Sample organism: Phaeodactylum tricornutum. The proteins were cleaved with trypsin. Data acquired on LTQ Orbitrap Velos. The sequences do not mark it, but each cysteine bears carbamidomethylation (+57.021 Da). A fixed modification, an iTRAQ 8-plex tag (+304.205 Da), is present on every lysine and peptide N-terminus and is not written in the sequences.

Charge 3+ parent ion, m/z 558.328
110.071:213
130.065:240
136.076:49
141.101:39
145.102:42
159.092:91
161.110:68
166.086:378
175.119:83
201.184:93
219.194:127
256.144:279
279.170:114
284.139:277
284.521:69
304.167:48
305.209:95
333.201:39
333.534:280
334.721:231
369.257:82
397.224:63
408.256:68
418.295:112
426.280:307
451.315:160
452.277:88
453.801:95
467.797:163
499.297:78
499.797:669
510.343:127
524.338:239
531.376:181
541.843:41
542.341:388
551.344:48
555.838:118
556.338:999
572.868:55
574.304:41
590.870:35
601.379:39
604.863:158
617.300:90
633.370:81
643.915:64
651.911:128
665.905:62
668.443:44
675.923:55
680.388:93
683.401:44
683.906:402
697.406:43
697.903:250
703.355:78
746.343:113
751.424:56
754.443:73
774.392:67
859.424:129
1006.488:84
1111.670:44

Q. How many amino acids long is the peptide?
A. 8 amino acid residues.

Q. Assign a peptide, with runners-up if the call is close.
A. KNM[Oxidation]LPWLF (almost certain)

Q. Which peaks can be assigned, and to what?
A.
  159.092 immonium W
  166.086 y_1
  279.170 y_2
  305.209 intact tag
  369.257 b_1^2
  397.224 int. LPW
  426.280 b_2^2
  499.797 b_3^2
  556.338 b_4^2
  604.863 b_5^2
  697.903 b_6^2
  754.443 b_7^2
  1111.670 b_4

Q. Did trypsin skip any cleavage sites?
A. The number of missed sites is 1: after K1.

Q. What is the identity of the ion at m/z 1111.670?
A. What appears at m/z 1111.670 is b_4, namely the first 4 residues (KNML), charge 1+.